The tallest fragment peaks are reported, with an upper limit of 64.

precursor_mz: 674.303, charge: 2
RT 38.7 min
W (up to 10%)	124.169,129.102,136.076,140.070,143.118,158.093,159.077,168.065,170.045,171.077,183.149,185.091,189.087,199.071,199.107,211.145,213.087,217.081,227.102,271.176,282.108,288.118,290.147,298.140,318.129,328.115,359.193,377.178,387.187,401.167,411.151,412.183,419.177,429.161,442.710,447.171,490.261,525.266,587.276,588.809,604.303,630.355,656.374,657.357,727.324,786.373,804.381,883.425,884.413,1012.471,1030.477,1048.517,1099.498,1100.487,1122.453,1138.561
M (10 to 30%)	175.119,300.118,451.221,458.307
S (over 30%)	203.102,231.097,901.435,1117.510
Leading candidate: TESEPEANLSDR 0.99
PTMs: none
Formula: C53H86N16O25
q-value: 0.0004
Organism: Marchantia polymorpha
Residues the ladder does not order: T1-E2, E6-A7
Fragment ions:
158.093,y1-NH3
175.119,y1
189.087,int ES-CO
199.071,int ES-H2O
199.107,int EP-CO
203.102,a2
213.087,b2-H2O
217.081,int ES
227.102,int EP
231.097,b2
290.147,y2
298.140,int PEA
300.118,b3-H2O
318.129,b3
377.178,y3
412.183,int PEAN
419.177,a4
429.161,b4-H2O
442.710,y8-NH3 2+
447.171,b4
451.221,y8 2+
490.261,y4
525.266,int PEANL
587.276,y5-NH3
604.303,y5
786.373,y7-H2O
804.381,y7
883.425,y8-H2O
884.413,y8-NH3
901.435,y8
1012.471,y9-H2O
1030.477,y9
1099.498,y10-H2O
1100.487,y10-NH3
1117.510,y10

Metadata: This sample is of Marchantia polymorpha origin. enzyme=trypsin. Instrument: Orbitrap Exploris 480 (fragmentation by HCD).